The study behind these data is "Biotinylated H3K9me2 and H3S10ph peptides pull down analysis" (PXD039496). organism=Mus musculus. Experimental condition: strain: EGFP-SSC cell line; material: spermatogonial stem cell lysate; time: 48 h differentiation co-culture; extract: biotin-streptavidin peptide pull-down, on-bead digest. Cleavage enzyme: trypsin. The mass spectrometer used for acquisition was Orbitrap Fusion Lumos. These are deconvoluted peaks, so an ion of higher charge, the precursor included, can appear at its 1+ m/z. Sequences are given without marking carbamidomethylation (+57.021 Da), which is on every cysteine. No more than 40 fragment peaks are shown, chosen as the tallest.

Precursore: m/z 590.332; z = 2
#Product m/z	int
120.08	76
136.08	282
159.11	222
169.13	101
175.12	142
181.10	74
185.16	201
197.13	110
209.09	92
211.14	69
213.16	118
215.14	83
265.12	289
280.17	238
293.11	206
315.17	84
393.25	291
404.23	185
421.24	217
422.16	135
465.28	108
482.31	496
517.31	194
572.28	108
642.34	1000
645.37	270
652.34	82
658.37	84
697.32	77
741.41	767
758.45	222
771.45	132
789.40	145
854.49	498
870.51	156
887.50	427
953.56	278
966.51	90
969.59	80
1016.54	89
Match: EPVLVCPPLR
Conf.: confident
Competing matches: n/a
Modifications: only the fixed ones; Chemical formula: C53H90N14O14S; Intensity explained: 49%; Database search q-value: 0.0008; From protein: Large ribosomal subunit protein mL50 (Mrpl50, Q8VDT9); Position in protein: 48-57
Matched peaks:
642.34 y5
741.41 y6
854.49 y7
482.31 y4
953.56 y8
421.24 b4-H2O
185.16 internal-VL-CO
175.12 y1
213.16 internal-VL
197.13 internal-PV
465.28 y4-NH3
169.13 internal-PV-CO
209.09 b2-H2O
211.14 internal-PL